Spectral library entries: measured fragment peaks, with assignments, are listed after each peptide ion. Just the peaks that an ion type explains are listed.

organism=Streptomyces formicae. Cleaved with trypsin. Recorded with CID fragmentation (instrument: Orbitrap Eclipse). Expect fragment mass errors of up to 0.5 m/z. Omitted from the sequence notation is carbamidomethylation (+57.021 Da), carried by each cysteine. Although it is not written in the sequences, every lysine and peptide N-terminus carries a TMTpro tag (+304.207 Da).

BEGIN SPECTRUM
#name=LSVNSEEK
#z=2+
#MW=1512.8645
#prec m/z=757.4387
Peak m/z|Int.|Ion
390.4|1325|a1+
418.3|5229|b1+
451.3|3818|y1+
488.3|705|b2-NH3+
505.3|2619|b2+
562.5|618|y2-H2O+
580.4|3345|y2+
586.4|1011|b3-H2O+
604.4|2440|b3+
691.4|790|y3-H2O+
709.5|2038|y3+
718.5|2744|b4+
748.5|8138|precursor-H2O++
796.5|2036|y4+
805.5|1222|b5+
893.5|704|y5-NH3+
910.5|5559|y5+
911.4|1008|y5+ isotope
934.5|4506|b6+
935.5|581|b6+ isotope
1009.5|2250|y6+
1063.6|5181|b7+
1096.6|10000|y7+
1097.5|1244|y7+ isotope
END SPECTRUM
Confidence: very strong, 99%

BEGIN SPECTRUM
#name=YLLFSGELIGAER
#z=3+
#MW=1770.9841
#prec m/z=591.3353
Peak m/z|Int.|Ion
304.2|722|y2+
375.3|2027|y3+
432.2|10000|y4+
433.2|1291|y4+ isotope
464.8|1467|b5++
484.4|1270|b6-H2O++
539.7|966|y10++
545.3|5370|y5+
546.3|1078|y5+ isotope
557.8|3466|b7++
581.4|664|b2+
605.4|523|b8-H2O++
614.4|5870|b8++
658.4|1326|y6+
670.9|9785|b9++
694.5|2301|b3+
699.4|2776|b10++
734.9|1229|b11++
787.4|538|y7+
841.6|1756|b4+
842.5|641|b4+ isotope
844.5|1018|y8+
928.6|546|b5+
931.5|694|y9+
1114.7|791|b7+
END SPECTRUM
Confidence: very strong, 99%